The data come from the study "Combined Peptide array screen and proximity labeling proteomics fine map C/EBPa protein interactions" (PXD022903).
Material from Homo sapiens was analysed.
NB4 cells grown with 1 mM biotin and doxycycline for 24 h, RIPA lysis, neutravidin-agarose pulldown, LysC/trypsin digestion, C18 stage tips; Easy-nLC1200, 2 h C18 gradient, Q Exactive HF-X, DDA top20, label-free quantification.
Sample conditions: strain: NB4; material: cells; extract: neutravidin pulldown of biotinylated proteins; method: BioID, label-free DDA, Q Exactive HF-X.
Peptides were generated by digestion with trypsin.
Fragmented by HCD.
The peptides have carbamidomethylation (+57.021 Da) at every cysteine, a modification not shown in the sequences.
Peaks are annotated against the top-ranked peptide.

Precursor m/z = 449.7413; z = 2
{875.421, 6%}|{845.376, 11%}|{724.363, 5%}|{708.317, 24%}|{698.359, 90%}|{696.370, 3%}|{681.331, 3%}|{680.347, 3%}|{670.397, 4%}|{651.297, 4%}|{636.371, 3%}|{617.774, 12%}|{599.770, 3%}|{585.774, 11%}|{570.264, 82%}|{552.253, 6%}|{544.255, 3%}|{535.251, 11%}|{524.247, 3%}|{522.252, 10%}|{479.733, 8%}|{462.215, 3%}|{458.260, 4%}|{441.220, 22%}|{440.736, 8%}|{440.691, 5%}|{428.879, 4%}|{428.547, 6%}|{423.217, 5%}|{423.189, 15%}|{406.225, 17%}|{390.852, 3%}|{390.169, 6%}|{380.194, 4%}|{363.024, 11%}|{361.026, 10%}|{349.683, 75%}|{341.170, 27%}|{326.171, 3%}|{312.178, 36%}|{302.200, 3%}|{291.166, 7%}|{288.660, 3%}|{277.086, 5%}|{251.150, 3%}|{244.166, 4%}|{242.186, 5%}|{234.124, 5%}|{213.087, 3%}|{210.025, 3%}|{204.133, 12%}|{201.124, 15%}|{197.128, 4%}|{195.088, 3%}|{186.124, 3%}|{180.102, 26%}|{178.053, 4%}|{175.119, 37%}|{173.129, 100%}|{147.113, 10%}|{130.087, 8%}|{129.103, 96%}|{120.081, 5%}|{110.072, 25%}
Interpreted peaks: y1 = 175.12, y2 = 312.18, y3 = 441.22, y4 = 570.26, y5 = 698.36, y5²⁺ = 349.68, y6²⁺ = 406.23, b2 = 201.12, b4 = 458.26, b6 = 724.36, y4-H2O = 552.25, y5-H2O = 680.35, y5-NH3 = 681.33, y5-NH3²⁺ = 341.17, a2 = 173.13, a6 = 696.37, precursor-H2O²⁺ = 440.74, int. LK = 242.19, int. KEEH = 524.25, imm. H = 110.07
Sequence: SLKEEHR
Certainty: 0.99
Molecular formula: C37H63N13O13 | Share of listed intensity explained: 59% | Cleavages seen: 6 of 6 | Protein: DNA-binding protein Ikaros (IKZF1, Q13422) | Residues: 427-433 | Species: Homo sapiens | Cleavage: one end was not made by the enzyme | Stretches of unproven order: none